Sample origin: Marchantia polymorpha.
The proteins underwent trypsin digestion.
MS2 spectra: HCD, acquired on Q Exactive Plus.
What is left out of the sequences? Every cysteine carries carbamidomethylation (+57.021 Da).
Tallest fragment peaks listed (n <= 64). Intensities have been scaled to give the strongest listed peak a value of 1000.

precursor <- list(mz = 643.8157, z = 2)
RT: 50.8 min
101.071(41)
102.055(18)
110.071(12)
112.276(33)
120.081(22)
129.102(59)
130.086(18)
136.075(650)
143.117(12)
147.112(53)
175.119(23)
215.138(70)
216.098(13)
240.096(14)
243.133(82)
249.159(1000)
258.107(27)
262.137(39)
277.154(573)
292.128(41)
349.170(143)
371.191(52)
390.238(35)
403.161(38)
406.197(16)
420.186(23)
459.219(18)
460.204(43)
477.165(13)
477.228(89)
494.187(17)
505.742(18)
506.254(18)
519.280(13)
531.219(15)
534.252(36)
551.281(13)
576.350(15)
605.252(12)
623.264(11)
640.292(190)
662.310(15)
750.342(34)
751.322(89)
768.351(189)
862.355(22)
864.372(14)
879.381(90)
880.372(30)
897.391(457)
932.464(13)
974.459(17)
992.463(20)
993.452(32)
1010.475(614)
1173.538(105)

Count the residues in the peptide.
The peptide is 10 residues long.

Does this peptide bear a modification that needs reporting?
Modifications to report: none.

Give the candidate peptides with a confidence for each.
LYIEQYQSDK
Confidence: confident, 99%

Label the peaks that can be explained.
147.112 y1
262.137 y2
349.170 y3
477.228 y4
640.292 y5
768.351 y6
897.391 y7
1010.475 y8
505.742 y8^2
1173.538 y9
277.154 b2
390.238 b3
519.280 b4
129.102 y1-H2O
130.086 y1-NH3
459.219 y4-H2O
460.204 y4-NH3
623.264 y5-NH3
750.342 y6-H2O
751.322 y6-NH3
879.381 y7-H2O
880.372 y7-NH3
992.463 y8-H2O
993.452 y8-NH3
249.159 a2
215.138 internal IE-CO
216.098 internal QS
240.096 internal EQ-H2O
243.133 internal IE
258.107 internal EQ
292.128 internal QY
371.191 internal IEQ
406.197 internal YIE
420.186 internal QYQ
494.187 internal YQSD
534.252 internal YIEQ
101.071 Imm-Q
102.055 Imm-E
136.075 Imm-Y

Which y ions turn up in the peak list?
y1, y2, y3, y4, y5, y6, y7, y8 and y9.

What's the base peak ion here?
Ion: a2. m/z: 249.159. Corresponds to the first 2 residues (LY), charge 1+, minus CO.

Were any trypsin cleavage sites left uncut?
None were missed.

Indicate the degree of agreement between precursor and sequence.
Error -1.7 ppm vs. calculated m/z 643.8168.